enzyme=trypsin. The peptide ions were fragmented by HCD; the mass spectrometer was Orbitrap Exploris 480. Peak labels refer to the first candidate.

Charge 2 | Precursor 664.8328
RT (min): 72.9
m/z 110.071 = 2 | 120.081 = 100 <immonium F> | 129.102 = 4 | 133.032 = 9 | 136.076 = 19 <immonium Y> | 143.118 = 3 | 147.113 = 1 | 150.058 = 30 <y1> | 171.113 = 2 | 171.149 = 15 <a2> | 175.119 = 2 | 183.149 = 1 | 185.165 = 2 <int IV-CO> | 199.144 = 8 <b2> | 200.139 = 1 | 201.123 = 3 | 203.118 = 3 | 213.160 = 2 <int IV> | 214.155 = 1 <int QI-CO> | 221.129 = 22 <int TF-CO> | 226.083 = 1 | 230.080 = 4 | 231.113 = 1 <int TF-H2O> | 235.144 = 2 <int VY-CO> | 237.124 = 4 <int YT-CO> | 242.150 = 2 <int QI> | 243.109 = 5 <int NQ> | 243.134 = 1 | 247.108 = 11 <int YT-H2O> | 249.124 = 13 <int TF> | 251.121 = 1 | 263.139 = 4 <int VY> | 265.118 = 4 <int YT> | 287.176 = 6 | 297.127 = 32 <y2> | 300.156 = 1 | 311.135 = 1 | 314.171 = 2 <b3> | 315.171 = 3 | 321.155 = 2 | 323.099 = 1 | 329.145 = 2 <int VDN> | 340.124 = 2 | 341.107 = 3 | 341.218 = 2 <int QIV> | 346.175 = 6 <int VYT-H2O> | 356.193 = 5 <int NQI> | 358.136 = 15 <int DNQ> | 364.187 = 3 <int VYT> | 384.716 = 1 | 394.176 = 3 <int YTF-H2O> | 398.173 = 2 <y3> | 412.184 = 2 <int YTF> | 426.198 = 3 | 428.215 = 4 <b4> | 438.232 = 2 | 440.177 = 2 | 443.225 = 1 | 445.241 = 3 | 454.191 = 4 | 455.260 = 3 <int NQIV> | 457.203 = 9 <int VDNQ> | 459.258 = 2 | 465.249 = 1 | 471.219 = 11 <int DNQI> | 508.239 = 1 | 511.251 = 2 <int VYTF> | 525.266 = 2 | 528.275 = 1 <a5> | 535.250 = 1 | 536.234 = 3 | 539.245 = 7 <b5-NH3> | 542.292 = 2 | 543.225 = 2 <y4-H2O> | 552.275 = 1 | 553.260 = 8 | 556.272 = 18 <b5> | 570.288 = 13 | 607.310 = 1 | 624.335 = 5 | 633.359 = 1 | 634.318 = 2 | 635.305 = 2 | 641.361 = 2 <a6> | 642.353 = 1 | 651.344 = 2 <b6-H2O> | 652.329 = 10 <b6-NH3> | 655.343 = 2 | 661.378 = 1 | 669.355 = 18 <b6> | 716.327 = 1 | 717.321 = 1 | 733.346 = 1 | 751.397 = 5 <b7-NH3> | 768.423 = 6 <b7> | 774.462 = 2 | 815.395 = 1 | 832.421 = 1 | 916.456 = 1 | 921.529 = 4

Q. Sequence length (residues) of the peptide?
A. Residues: 11.

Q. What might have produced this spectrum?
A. VVDNQIVYTFM
Match confidence: 99%
Close rivals: nothing close